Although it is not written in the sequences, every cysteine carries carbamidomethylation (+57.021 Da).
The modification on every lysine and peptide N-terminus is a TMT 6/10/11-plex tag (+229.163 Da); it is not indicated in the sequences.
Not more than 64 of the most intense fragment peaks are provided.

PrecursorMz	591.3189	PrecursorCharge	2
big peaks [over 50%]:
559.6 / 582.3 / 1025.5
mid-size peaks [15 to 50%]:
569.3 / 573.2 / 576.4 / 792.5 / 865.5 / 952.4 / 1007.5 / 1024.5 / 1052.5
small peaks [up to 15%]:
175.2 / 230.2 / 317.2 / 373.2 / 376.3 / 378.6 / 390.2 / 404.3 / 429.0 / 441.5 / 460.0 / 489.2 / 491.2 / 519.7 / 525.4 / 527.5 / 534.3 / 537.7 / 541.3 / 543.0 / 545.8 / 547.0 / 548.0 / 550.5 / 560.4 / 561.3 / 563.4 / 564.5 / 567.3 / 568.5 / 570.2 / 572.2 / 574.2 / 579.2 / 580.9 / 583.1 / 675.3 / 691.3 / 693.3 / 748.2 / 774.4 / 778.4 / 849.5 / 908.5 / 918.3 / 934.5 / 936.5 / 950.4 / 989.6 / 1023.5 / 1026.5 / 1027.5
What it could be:
1. SSSTTVGSAR	confident, 99%
Error: -1.5 ppm; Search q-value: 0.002; Source protein: Myeloid-associated differentiation marker (Myadm, Q6VBQ5); Position in protein: 15-24; Species: Rattus norvegicus
Fragment matches:
- 582.3: p-18(2+)
- 792.5: b(6)
- 865.5: y(9)
- 1007.5: b(9)
- 693.3: b(5)
- 936.5: b(8)
- 373.2: y(4)-17
- 989.6: b(9)-18
- 675.3: b(5)-18
- 849.5: b(7)
- 691.3: y(7)
- 774.4: b(6)-18
- 317.2: b(1)
- 778.4: y(8)
- 491.2: b(3)
- 175.2: y(1)
- 404.3: b(2)
- 489.2: y(5)
- 376.3: a(2)
- 908.5: a(8)
- 390.2: y(4)

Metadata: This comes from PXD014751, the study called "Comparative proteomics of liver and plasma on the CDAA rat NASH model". Derived from Rattus norvegicus. The sample: strain: Han Wistar (RjHan:WI); time: 12 weeks on diet; diet: CDAA and CSAA animals mixed in one TMT plex. Digestion of the proteins employed trypsin. Measured on Orbitrap Fusion Lumos (CID). Low-resolution MS/MS; allow 0.5 m/z on fragment masses.